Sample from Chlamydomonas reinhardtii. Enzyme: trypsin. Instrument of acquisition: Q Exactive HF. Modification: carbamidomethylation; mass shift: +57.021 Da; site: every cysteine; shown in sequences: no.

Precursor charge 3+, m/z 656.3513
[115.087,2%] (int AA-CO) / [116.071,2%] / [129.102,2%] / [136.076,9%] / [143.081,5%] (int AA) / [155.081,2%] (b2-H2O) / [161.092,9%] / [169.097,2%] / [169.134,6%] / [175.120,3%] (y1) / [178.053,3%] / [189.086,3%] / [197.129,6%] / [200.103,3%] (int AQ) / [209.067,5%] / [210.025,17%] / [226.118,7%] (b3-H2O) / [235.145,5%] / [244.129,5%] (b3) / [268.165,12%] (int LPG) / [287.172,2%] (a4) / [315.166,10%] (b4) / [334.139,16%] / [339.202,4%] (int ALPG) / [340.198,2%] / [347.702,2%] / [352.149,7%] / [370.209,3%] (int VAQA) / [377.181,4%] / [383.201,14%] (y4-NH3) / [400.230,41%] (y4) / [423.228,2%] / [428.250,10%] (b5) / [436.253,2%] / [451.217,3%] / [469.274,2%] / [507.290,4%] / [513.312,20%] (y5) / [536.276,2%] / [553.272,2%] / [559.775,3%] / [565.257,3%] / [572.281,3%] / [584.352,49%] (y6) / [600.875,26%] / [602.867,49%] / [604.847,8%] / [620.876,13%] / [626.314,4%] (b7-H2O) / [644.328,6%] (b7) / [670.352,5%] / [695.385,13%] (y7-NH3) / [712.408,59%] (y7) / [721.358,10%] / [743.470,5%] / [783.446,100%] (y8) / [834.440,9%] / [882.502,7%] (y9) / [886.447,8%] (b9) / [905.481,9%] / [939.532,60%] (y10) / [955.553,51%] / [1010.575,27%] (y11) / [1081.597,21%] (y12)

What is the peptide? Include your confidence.
ATAAISELEAAGVAQALPGAR (90%)

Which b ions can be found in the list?
b3, b4, b5, b7 and b9.

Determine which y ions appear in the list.
y1, y4, y5, y6, y7, y8, y9, y10, y11 and y12.

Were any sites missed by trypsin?
There are none.

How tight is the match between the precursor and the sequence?
The error is -8.3 ppm relative to the theoretical m/z of 656.3567.